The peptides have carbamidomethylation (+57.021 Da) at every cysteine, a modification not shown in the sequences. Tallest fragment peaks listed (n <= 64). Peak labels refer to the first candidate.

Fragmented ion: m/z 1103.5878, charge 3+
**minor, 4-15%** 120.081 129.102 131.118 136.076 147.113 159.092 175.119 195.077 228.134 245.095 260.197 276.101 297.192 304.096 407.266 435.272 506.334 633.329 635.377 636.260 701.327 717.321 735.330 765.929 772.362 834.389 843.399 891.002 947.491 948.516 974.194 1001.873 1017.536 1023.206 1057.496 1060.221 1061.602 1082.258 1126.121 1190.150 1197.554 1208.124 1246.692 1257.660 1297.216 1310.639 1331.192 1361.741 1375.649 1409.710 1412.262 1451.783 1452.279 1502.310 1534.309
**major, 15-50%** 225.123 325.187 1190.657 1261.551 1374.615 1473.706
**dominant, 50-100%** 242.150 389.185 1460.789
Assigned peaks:
147.113,y1 +K
260.197,y2 +L
407.266,y3 +F
506.334,y4 +V
635.377,y5 +E
765.929,y13(2+)
891.002,y15(2+) +LH
948.516,y16(2+) +D
1061.602,y18(2+) +LL
1126.121,y19(2+) +E
1190.150,y20(2+) +Q
1246.692,y21(2+) +L
1297.216,y22(2+) +T
1361.741,y23(2+) +E
1412.262,y24(2+) +T
1460.789,y25(2+) +P
974.194,y25(3+)
1534.309,y26(2+) +M(+15.99)
1023.206,y26(3+)
242.150,b2 +IQ
389.185,b3 +M(+15.99)
129.102,y1-H2O
1451.783,y25-H2O(2+)
1452.279,y25-NH3(2+)
1502.310,y26-CH4SO(2+)
225.123,b2-NH3
325.187,b3-CH4SO
1082.258,prec-CH4SO(3+)
245.095,M(+15.99)P internal
276.101,QM(+15.99) internal
120.081,Imm-F
1190.657,y20(2+) M+1
Sequence: IQM(+15.99)PTETLQELLDLHRPIESEAIEVFLK (confidence 0.99)
Modified residues: oxidation on M3 | Calculated monoisotopic mass: 3307.7374 Da | Matched intensity: 63% | Bond coverage: 17 of 27 | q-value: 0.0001 | Protein's organism: Mus musculus
Looks chimeric with: AGYTDQVVIGM(+15.99)DVAASEFYR [z=2] - y1 175.119, b6 636.260, y5 701.327, b7 735.330, y6 772.362, y7 843.399, y9 1057.496, y11 1261.551, y13 1473.706

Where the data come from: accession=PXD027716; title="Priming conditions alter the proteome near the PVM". The origin of the sample is Mus musculus. Recorded for this sample: strain: T. gondii ME49 expressing GFP and luciferase; material: bone marrow-derived dendritic cells; treatment: Toxoplasma gondii infection; time: 2 h post-infection. Digested with trypsin. Setup: Q Exactive HF, HCD.